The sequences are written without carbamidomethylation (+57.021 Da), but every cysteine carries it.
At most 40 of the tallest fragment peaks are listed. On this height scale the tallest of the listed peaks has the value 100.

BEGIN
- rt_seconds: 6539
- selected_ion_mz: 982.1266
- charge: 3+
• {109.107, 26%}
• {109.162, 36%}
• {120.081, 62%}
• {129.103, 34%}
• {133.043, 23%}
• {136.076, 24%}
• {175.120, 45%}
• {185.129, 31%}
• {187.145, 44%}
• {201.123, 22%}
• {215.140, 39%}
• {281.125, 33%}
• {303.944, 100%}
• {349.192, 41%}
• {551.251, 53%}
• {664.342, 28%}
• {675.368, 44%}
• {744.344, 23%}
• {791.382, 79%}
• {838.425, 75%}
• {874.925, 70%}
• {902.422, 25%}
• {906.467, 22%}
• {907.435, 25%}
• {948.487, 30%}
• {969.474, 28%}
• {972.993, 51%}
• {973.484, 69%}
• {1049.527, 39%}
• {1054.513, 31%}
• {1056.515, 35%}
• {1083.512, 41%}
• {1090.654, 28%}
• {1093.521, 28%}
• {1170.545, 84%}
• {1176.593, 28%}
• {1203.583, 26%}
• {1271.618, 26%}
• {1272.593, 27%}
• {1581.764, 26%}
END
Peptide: ALVGWNSGDGVFCPGGSISNMYAMNLAR - strong, 90%
Modifications: only the fixed ones
Share of listed intensity explained: 39%
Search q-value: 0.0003
Protein's organism: Mus musculus
Neutral mass: 2943.358 Da
Residues whose order the peaks leave open: A1-L2, V3-V11, P14-I18, A23-A27
Fragment ions: 1170.55 [y10+], 791.38 [y15++], 838.43 [y7+], 120.08 [imm F], 175.12 [y1+], 675.37 [y6+], 1083.51 [y9+], 1056.52 [b11+], 185.13 [b2+], 969.47 [y8+], 1581.76 [y15+], 1203.58 [b12+], 136.08 [imm Y], 133.04 [imm C(cam)]

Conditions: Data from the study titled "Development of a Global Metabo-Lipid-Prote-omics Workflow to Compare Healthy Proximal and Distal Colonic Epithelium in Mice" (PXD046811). Sample origin: Mus musculus. The sample: genotype: wild type; health: healthy. The enzyme used for digestion was trypsin. For these measurements the instrument was Q Exactive HF-X and fragmentation was done by HCD.